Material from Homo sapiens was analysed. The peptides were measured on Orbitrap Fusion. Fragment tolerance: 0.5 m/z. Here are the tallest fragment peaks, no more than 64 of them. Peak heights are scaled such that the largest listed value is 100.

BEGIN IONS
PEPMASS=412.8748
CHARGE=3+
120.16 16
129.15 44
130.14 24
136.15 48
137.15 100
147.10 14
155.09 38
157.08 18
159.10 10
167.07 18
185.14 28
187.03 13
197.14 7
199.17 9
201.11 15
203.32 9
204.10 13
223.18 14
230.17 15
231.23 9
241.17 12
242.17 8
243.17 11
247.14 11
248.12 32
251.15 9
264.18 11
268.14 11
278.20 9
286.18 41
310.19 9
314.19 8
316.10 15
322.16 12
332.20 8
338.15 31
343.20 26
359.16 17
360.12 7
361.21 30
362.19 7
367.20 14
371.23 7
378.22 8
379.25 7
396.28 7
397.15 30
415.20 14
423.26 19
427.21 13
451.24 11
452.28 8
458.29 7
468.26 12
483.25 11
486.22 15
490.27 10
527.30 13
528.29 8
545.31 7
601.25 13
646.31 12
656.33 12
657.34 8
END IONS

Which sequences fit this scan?
#1 QK[Label:13C(6)15N(2)]LEEDAEMK[Label:13C(6)15N(2)], very strong, 99%

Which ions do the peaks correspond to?
y1-18 at 137.15, y1 at 155.09, b2-18 at 247.14, b2-17 at 248.12, y2-18 at 268.14, y2 at 286.18, b3-17 at 361.21, b3-17 M+1 at 362.19, b3 at 378.22, y3-18 at 397.15, y3 at 415.20, y4 at 486.22, b4-17 at 490.27, y5 at 601.25

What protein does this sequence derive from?
Lupus La protein (SSB, P05455), residues 215 to 224.

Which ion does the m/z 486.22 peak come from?
Ion y4 is the peak at m/z 486.22: the last 4 residues (AEMK), charge 1+.